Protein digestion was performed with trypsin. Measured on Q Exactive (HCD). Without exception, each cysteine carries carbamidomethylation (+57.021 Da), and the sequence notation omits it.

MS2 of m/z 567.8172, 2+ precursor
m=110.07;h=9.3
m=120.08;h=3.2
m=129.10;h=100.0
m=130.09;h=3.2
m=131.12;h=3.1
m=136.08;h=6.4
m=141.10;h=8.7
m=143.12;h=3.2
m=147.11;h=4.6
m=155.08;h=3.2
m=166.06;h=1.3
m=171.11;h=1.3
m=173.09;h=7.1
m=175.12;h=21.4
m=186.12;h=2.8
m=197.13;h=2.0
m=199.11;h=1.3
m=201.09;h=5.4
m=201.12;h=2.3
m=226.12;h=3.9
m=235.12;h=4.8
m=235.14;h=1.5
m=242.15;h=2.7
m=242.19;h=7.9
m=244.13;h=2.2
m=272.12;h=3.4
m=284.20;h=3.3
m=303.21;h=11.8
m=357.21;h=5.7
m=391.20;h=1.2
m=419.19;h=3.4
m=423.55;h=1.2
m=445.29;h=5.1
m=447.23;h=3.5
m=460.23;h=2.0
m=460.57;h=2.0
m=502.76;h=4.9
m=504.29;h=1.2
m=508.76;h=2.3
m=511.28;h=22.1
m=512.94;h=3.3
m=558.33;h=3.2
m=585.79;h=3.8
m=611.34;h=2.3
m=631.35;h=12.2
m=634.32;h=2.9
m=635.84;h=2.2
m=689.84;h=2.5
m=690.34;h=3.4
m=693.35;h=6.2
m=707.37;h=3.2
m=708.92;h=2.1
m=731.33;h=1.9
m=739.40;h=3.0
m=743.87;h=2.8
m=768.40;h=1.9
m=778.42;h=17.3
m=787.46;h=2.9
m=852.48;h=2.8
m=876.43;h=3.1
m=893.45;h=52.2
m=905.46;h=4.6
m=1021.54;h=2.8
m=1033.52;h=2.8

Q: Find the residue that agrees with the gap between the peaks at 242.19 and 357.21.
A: The peaks are 115.02 apart, matching aspartate (D) with residue mass 115.03.

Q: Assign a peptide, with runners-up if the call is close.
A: IKDFGEAAKR (almost certain)

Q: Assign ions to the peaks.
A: [(175.12, "y1"), (303.21, "y2"), (445.29, "y4"), (631.35, "y6"), (778.42, "y7"), (893.45, "y8"), (447.23, "y8^2"), (1021.54, "y9"), (511.28, "y9^2"), (242.19, "b2"), (357.21, "b3"), (690.34, "b6"), (502.76, "y9-NH3^2"), (173.09, "EA-CO internal"), (201.09, "EA internal"), (244.13, "KD internal"), (272.12, "EAA internal"), (391.20, "KDF internal"), (120.08, "imm. F")]

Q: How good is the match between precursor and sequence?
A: Error +0.5 ppm vs. calculated m/z 567.8169.

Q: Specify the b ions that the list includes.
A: b2, b3 and b6.